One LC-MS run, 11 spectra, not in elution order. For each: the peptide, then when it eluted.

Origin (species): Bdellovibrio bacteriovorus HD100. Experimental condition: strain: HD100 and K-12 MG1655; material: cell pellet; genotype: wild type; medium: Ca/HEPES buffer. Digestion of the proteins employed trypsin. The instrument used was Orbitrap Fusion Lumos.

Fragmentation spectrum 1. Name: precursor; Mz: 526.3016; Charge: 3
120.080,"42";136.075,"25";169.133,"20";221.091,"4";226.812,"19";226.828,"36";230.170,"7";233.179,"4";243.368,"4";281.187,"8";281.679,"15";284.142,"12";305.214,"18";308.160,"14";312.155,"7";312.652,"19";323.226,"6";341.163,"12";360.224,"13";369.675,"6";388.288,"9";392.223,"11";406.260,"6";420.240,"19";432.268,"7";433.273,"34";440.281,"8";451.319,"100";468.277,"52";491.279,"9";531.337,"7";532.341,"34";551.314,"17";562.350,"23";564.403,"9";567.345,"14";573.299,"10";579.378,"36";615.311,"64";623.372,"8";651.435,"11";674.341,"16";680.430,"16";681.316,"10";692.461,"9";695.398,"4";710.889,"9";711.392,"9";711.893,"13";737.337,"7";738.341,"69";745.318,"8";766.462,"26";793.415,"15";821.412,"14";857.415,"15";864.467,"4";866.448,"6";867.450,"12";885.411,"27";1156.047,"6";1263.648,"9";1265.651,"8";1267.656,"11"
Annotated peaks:
| m/z | ion |
|---|---|
| 451.319 | y1 |
| 564.403 | y2 |
| 651.435 | y3 |
| 766.462 | y4 |
| 433.273 | y5 2+ |
| 468.277 | b1 |
| 615.311 | b2 |
| 551.314 | b2-CH4SO |
| 793.415 | b4-H2O |
| 440.281 | a1 |
| 312.155 | int PVD |
| 136.075 | immonium Y |
| 305.214 | cleaved tag |
Putative peptide: [TMTpro]-YM[Oxidation]PVDSIK[TMTpro] [0.99]
Eluted at 58.3 min

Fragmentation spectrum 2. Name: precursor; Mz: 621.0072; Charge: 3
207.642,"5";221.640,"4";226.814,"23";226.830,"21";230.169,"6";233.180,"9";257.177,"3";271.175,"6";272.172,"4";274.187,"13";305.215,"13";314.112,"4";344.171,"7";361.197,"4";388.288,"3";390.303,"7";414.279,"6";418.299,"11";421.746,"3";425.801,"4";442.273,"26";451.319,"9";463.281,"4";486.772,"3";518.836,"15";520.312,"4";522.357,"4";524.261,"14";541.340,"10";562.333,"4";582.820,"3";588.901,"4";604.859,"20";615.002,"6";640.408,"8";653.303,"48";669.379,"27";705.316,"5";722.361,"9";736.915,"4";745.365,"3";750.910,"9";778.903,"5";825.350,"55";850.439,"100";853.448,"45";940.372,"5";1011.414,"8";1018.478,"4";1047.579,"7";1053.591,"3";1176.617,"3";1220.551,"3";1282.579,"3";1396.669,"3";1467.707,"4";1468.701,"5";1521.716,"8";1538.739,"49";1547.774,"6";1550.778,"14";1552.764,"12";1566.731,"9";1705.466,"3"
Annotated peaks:
| m/z | ion |
|---|---|
| 361.197 | y2 |
| 524.261 | y3 |
| 653.303 | y4 |
| 825.350 | y6 |
| 940.372 | y7 |
| 1011.414 | y8 |
| 722.361 | y9 2+ |
| 418.299 | b1 |
| 425.801 | b2 2+ |
| 518.836 | b4 2+ |
| 604.859 | b6 2+ |
| 669.379 | b7 2+ |
| 750.910 | b8 2+ |
| 344.171 | y2-NH3 |
| 390.303 | a1 |
| 615.002 | p-H2O 3+ |
| 305.215 | cleaved tag |
Putative peptide: [TMTpro]-IK[TMTpro]ADGDEYWR [0.99]
Eluted at 57.0 min

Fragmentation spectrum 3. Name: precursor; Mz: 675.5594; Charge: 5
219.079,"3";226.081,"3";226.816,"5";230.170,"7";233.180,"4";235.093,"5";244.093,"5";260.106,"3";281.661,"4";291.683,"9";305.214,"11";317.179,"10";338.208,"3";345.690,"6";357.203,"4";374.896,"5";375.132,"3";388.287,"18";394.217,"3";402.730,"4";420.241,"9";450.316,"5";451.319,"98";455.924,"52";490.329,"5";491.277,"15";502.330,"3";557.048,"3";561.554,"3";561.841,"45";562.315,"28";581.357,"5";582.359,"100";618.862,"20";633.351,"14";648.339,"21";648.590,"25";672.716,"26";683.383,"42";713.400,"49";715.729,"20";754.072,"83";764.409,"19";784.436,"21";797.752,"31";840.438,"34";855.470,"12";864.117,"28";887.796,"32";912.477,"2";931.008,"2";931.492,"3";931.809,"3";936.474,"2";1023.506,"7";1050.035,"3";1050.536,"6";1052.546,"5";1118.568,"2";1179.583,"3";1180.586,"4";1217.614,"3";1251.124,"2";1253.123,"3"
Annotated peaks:
| m/z | ion |
|---|---|
| 451.319 | y1 |
| 582.359 | y2 |
| 291.683 | y2 2+ |
| 713.400 | y3 |
| 357.203 | y3 2+ |
| 784.436 | y4 |
| 855.470 | y5 |
| 420.241 | b1 |
| 491.277 | b2 |
| 562.315 | b3 |
| 633.351 | b4 |
| 561.841 | b6 2+ |
| 618.862 | b7 2+ |
| 683.383 | b8 2+ |
| 672.716 | b11 3+ |
| 715.729 | b12 3+ |
| 754.072 | b13 3+ |
| 797.752 | b14 3+ |
| 840.438 | b15 3+ |
| 864.117 | b16 3+ |
| 887.796 | b17 3+ |
| 219.079 | int MS |
| 226.081 | int NE-H2O |
| 244.093 | int NE |
| 260.106 | int MQ |
| 375.132 | int NEM |
| 490.329 | int GK[TMTpro] |
| 764.409 | int SK[TMTpro]ED |
| 305.214 | cleaved tag |
Putative peptide: [TMTpro]-DAAAGK[TMTpro]NEMSK[TMTpro]EDMQAAMMK[TMTpro] [0.99]
Eluted at 62.2 min

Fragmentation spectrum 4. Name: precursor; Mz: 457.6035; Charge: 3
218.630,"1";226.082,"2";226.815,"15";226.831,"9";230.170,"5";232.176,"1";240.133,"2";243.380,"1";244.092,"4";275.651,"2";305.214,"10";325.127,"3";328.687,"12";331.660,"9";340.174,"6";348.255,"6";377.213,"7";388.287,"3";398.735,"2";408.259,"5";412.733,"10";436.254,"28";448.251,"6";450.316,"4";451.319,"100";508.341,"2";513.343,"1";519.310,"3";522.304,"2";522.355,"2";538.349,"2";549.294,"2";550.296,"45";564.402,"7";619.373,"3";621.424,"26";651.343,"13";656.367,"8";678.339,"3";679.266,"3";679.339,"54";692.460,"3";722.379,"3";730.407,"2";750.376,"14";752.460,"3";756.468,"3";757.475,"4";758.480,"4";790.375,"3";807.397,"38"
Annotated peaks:
| m/z | ion |
|---|---|
| 451.319 | y1 |
| 564.402 | y2 |
| 621.424 | y3 |
| 692.460 | y4 |
| 436.254 | b1 |
| 550.296 | b2 |
| 679.339 | b3 |
| 750.376 | b4 |
| 807.397 | b5 |
| 790.375 | b5-NH3 |
| 408.259 | a1 |
| 522.304 | a2 |
| 651.343 | a3 |
| 722.379 | a4 |
| 226.082 | int NE-H2O |
| 244.092 | int NE |
| 305.214 | cleaved tag |
Putative peptide: [TMTpro]-MNEAGIK[TMTpro] [0.99]
Eluted at 51.1 min

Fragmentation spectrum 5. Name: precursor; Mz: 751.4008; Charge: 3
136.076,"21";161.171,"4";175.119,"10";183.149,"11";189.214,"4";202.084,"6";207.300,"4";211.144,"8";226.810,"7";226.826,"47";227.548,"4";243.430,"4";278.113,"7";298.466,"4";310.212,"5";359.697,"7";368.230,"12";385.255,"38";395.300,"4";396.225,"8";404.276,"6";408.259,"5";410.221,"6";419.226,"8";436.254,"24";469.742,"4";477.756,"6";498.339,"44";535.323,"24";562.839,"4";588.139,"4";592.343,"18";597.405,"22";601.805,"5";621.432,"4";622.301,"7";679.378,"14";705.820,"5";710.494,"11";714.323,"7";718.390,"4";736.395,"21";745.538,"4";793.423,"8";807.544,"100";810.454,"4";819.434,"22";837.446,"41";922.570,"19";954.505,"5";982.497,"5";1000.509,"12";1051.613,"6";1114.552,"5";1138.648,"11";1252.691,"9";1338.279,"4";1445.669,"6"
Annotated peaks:
| m/z | ion |
|---|---|
| 175.119 | y1 |
| 385.255 | y3 |
| 498.339 | y4 |
| 597.405 | y5 |
| 710.494 | y6 |
| 807.544 | y7 |
| 404.276 | y7 2+ |
| 922.570 | y8 |
| 1051.613 | y9 |
| 1138.648 | y10 |
| 1252.691 | y11 |
| 436.254 | b1 |
| 535.323 | b2 |
| 592.343 | b3 |
| 679.378 | b4 |
| 736.395 | b5 |
| 837.446 | b6 |
| 1000.509 | b7 |
| 1114.552 | b8 |
| 368.230 | y3-NH3 |
| 718.390 | b5-H2O |
| 819.434 | b6-H2O |
| 982.497 | b7-H2O |
| 408.259 | a1 |
| 183.149 | int PL-CO |
| 202.084 | int NS |
| 211.144 | int PL |
| 278.113 | int YN |
| 310.212 | int PLV |
| 136.076 | immonium Y |
Putative peptide: [TMTpro]-MVGSGTYNSEDPLVLPIR [0.99]
Eluted at 82.9 min

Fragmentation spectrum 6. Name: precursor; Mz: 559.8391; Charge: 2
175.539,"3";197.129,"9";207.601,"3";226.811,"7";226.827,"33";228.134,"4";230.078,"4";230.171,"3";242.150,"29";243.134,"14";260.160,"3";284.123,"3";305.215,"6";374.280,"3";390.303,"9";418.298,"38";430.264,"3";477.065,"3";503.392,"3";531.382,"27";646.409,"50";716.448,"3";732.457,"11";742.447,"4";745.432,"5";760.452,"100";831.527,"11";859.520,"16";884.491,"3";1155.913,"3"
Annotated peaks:
| m/z | ion |
|---|---|
| 260.160 | y2 |
| 418.298 | b1 |
| 531.382 | b2 |
| 646.409 | b3 |
| 760.452 | b4 |
| 859.520 | b5 |
| 242.150 | y2-H2O |
| 243.134 | y2-NH3 |
| 742.447 | b4-H2O |
| 390.303 | a1 |
| 503.392 | a2 |
| 732.457 | a4 |
| 831.527 | a5 |
| 228.134 | int VQ |
| 230.078 | int DN |
| 305.215 | cleaved tag |
Putative peptide: [TMTpro]-LIDNVQI [0.95]
Eluted at 80.7 min

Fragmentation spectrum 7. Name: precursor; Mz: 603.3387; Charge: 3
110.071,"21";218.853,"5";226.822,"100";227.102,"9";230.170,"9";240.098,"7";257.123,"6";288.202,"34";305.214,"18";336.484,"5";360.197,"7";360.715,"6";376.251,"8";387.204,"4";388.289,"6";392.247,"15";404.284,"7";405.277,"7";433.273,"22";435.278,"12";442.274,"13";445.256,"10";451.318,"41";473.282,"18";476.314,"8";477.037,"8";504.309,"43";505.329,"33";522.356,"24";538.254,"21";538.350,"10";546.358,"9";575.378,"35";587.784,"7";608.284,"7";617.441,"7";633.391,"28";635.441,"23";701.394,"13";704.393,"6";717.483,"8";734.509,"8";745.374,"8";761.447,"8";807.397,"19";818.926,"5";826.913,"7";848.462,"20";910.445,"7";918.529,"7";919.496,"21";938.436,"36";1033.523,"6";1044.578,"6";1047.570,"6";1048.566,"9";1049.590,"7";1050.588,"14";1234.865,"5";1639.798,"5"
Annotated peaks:
| m/z | ion |
|---|---|
| 360.197 | y3 |
| 473.282 | y4 |
| 701.394 | y6 |
| 848.462 | y7 |
| 919.496 | y8 |
| 1047.570 | y9 |
| 392.247 | b1 |
| 505.329 | b2 |
| 633.391 | b3 |
| 761.447 | b4 |
| 305.214 | cleaved tag |
Putative peptide: [TMTpro]-SLQQQAFVEIGQR [0.99]
Eluted at 65.4 min

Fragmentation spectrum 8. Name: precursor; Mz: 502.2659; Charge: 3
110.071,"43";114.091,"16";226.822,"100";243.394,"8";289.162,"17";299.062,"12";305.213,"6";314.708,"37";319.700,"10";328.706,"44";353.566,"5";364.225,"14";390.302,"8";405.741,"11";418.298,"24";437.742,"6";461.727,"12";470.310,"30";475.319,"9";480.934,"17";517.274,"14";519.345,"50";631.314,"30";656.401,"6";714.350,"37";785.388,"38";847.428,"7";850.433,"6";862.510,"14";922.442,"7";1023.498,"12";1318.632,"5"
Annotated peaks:
| m/z | ion |
|---|---|
| 289.162 | y2 |
| 517.274 | y4 |
| 631.314 | y5 |
| 418.298 | b1 |
| 519.345 | b2 |
| 656.401 | b3 |
| 328.706 | b3 2+ |
| 364.225 | b4 2+ |
| 437.742 | b5 2+ |
| 714.350 | y6-CH4SO |
| 785.388 | y7-CH4SO |
| 1023.498 | y9-CH4SO |
| 319.700 | b3-H2O 2+ |
| 390.302 | a1 |
| 480.934 | p-CH4SO 3+ |
| 110.071 | immonium H |
| 305.213 | cleaved tag |
Putative peptide: [TMTpro]-ITHAM[Oxidation]NVENR [0.99]
Eluted at 30.8 min

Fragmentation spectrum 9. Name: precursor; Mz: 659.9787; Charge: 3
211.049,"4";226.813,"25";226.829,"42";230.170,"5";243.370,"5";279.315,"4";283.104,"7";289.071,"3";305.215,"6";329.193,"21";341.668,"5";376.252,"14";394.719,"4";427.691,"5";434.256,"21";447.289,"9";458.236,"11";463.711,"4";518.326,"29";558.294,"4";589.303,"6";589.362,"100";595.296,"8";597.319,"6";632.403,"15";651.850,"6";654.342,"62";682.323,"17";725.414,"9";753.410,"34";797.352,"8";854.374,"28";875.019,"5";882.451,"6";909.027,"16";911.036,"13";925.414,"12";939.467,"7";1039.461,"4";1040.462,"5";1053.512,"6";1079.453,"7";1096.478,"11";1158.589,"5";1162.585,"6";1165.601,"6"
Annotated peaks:
| m/z | ion |
|---|---|
| 329.193 | y3 |
| 458.236 | y4 |
| 595.296 | y5 |
| 682.323 | y6 |
| 341.668 | y6 2+ |
| 797.352 | y7 |
| 854.374 | y8 |
| 427.691 | y8 2+ |
| 925.414 | y9 |
| 1039.461 | y10 |
| 1096.478 | y11 |
| 434.256 | b1 |
| 597.319 | b2 |
| 654.342 | b3 |
| 753.410 | b4 |
| 882.451 | b5 |
| 939.467 | b6 |
| 1053.512 | b7 |
| 1079.453 | y11-NH3 |
| 725.414 | a4 |
| 305.215 | cleaved tag |
| 1040.462 | y10 13C |
Putative peptide: [TMTpro]-EYGVEGNAGDSHEGPR [0.99]
Eluted at 34.9 min

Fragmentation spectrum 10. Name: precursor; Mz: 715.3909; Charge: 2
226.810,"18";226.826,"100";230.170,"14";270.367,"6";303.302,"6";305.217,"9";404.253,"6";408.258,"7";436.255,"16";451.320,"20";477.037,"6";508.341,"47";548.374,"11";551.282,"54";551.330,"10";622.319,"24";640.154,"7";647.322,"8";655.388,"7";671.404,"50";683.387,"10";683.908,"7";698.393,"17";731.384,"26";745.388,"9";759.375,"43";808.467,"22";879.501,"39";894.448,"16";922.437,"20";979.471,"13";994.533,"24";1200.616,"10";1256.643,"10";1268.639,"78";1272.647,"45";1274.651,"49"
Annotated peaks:
| m/z | ion |
|---|---|
| 451.320 | y1 |
| 508.341 | y2 |
| 671.404 | y3 |
| 808.467 | y4 |
| 879.501 | y5 |
| 994.533 | y6 |
| 436.255 | b1 |
| 551.282 | b2 |
| 622.319 | b3 |
| 759.375 | b4 |
| 922.437 | b5 |
| 979.471 | b6 |
| 408.258 | a1 |
| 731.384 | a4 |
| 894.448 | a5 |
| 305.217 | cleaved tag |
Putative peptide: [TMTpro]-MDAHYGK[TMTpro] [0.99]
Eluted at 42.4 min

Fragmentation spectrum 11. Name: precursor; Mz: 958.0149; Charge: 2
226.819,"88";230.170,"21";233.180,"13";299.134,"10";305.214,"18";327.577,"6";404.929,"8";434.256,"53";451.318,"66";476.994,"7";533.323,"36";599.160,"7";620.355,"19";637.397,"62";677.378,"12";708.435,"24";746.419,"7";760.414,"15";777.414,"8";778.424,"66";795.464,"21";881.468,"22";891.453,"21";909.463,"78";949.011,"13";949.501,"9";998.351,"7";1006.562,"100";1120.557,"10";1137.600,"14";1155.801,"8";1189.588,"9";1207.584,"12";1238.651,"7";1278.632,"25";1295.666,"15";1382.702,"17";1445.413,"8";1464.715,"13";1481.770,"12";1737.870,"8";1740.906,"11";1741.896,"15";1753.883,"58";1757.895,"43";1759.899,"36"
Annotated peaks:
| m/z | ion |
|---|---|
| 451.318 | y1 |
| 637.397 | y2 |
| 708.435 | y3 |
| 795.464 | y4 |
| 1006.562 | y6 |
| 1137.600 | y7 |
| 1238.651 | y8 |
| 1295.666 | y9 |
| 1382.702 | y10 |
| 1481.770 | y11 |
| 434.256 | b1 |
| 533.323 | b2 |
| 620.355 | b3 |
| 677.378 | b4 |
| 778.424 | b5 |
| 909.463 | b6 |
| 1120.557 | b8 |
| 1207.584 | b9 |
| 1278.632 | b10 |
| 1464.715 | b11 |
| 760.414 | b5-H2O |
| 891.453 | b6-H2O |
| 1189.588 | b9-H2O |
| 881.468 | a6 |
| 949.011 | p-H2O 2+ |
| 949.501 | p-NH3 2+ |
| 299.134 | int PNS |
| 305.214 | cleaved tag |
Putative peptide: [TMTpro]-EVSGTMPNSAWK[TMTpro] [0.99]
Eluted at 62.0 min